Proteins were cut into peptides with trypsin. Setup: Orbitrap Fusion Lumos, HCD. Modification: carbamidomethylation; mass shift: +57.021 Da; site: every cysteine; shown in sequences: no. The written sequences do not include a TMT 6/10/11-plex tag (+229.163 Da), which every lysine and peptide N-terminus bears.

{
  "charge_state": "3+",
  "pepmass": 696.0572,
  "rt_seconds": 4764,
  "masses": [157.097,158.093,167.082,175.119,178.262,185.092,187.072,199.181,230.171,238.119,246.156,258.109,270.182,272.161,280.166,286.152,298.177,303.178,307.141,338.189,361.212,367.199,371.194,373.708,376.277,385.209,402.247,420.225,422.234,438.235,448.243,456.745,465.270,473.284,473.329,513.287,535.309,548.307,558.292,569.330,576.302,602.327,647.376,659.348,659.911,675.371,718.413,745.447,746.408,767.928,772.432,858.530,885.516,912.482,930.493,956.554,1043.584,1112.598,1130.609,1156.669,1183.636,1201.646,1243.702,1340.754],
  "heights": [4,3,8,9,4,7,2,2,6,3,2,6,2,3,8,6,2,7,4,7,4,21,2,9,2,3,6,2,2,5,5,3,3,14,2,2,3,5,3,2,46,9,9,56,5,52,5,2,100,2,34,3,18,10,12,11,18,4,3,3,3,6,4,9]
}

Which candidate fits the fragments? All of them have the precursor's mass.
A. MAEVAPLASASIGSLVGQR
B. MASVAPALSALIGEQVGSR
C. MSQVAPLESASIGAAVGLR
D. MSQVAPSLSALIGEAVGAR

Candidate D. Number of matched b and y ions: 3 for A, 2 for B, 10 for C and 22 for D.

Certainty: 99%
Peak annotations: 175.119 is y1, 246.156 is y2, 303.178 is y3, 402.247 is y4, 473.284 is y5, 602.327 is y6, 659.348 is y7, 772.432 is y8, 885.516 is y9, 956.554 is y10, 1156.669 is y12, 1243.702 is y13, 1340.754 is y14, 361.212 is b1, 448.243 is b2, 576.302 is b3, 675.371 is b4, 746.408 is b5, 930.493 is b7, 1043.584 is b8, 1130.609 is b9, 1201.646 is b10, 158.093 is y1-17, 286.152 is y3-17, 513.287 is y11-18(2+), 558.292 is b3-18, 912.482 is b7-18, 1112.598 is b9-18, 1183.636 is b10-18, 548.307 is a3, 647.376 is a4, 718.413 is a5, 157.097 is internal VG, 167.082 is internal PS-18, 185.092 is internal PS, 187.072 is internal GE, 258.109 is internal GEA, 272.161 is internal LSA, 280.166 is internal PSL-18, 298.177 is internal PSL, 371.194 is internal IGEA, 385.209 is internal PSLS, 569.330 is internal PSLSAL, 230.171 is whole tag